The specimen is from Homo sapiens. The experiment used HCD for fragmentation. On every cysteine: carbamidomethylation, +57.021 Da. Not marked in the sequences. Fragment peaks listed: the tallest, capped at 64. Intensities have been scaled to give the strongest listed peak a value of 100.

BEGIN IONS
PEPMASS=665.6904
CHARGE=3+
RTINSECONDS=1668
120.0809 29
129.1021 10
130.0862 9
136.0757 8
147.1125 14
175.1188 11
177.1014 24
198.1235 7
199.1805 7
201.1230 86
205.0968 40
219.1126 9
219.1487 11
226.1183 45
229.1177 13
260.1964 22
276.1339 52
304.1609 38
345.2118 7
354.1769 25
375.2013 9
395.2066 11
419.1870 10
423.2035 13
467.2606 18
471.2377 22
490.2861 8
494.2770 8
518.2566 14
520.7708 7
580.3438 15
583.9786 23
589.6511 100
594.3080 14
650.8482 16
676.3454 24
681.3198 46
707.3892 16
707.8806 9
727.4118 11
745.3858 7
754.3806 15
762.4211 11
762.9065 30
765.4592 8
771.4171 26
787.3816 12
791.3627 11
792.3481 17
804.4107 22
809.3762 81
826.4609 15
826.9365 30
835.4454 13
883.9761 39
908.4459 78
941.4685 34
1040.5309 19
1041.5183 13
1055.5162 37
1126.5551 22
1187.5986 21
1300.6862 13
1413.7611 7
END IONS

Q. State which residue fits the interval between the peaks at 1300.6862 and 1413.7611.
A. A residue mass of 113.0841, that of leucine or isoleucine (L/I), matches the observed gap of 113.0749.

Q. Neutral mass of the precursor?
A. 1994.049 Da, obtained as 3 × (m/z − 1.00728).

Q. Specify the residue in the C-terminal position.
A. That is lysine (K).

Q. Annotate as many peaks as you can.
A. 147.1125: y1 +K | 260.1964: y2 +L | 490.2861: y4 +TE | 676.3454: y6 +GE | 804.4107: y7 +Q | 941.4685: y8 +H | 471.2377: y8^2+ | 1040.5309: y9 +V | 520.7708: y9^2+ | 1187.5986: y10 +F | 594.3080: y10^2+ | 1300.6862: y11 +L | 650.8482: y11^2+ | 1413.7611: y12 +L | 707.3892: y12^2+ | 771.4171: y13^2+ +Q | 835.4454: y14^2+ +Q | 883.9761: y15^2+ +P | 589.6511: y15^3+ | 229.1177: b2 +DL | 129.1021: y1-H2O | 130.0862: y1-NH3 | 787.3816: y7-NH3 | 762.4211: y13-H2O^2+ | 762.9065: y13-NH3^2+ | 826.9365: y14-NH3^2+ | 201.1230: a2 | 354.1769: internal-PQQ | 467.2606: internal-LPQQ | 580.3438: internal-PQQLL | 727.4118: internal-PQQLLF | 120.0809: imm(F)

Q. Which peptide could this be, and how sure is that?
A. DLPQQLLFVHQGETELK - very high